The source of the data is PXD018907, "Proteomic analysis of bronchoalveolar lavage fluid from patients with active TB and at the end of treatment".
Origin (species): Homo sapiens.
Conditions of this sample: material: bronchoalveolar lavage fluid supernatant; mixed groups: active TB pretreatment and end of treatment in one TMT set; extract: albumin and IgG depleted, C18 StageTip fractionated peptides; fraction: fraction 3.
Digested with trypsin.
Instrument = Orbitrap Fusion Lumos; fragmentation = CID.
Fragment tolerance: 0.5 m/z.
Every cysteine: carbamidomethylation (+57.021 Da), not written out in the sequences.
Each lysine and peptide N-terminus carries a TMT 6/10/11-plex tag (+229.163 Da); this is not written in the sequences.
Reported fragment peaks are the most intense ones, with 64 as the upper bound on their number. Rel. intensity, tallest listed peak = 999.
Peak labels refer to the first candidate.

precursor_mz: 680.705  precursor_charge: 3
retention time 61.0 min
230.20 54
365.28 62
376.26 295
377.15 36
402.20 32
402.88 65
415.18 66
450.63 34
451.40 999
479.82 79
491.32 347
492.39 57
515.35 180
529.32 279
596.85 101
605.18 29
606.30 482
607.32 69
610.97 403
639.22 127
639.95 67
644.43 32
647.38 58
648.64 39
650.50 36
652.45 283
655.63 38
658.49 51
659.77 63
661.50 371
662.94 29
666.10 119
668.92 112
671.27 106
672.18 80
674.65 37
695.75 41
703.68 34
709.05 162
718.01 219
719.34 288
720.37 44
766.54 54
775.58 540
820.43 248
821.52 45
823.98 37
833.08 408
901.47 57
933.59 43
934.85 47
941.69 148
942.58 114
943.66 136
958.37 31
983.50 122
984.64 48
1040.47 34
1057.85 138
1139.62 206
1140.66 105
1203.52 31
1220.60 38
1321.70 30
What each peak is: 376.26 [y1 +K], 491.32 [y2 +D], 606.30 [y3 +N[Deamidated]], 719.34 [y4 +L], 820.43 [y5 +T], 983.50 [y6 +Y], 1139.62 [y8 +GV], 365.28 [b4^2], 901.47 [b6 +GD], 451.40 [b6^2], 958.37 [b7 +G], 479.82 [b7^2], 529.32 [b8^2 +V], 1220.60 [b9 +Y], 610.97 [b9^2], 1321.70 [b10 +T], 661.50 [b10^2], 718.01 [b11^2 +L], 775.58 [b12^2 +N[Deamidated]], 833.08 [b13^2 +D], 647.38 [y10-H2O^2], 652.45 [b10-H2O^2], 709.05 [b11-H2O^2], 823.98 [b13-H2O^2], 377.15 [y1 M+1], 607.32 [y3 M+1], 720.37 [y4 M+1], 821.52 [y5 M+1], 984.64 [y6 M+1], 1140.66 [y8 M+1]
First choice: LRTEGDGVYTLN[Deamidated]DK (confidence 0.99)
Modifications: deamidation on N12
Chemical formula: C83[13C]8H148N20[15N]2O30
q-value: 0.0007
Neutral mass: 2039.093 Da
Order not fixed by the main ion series: L1-E4, G5-D6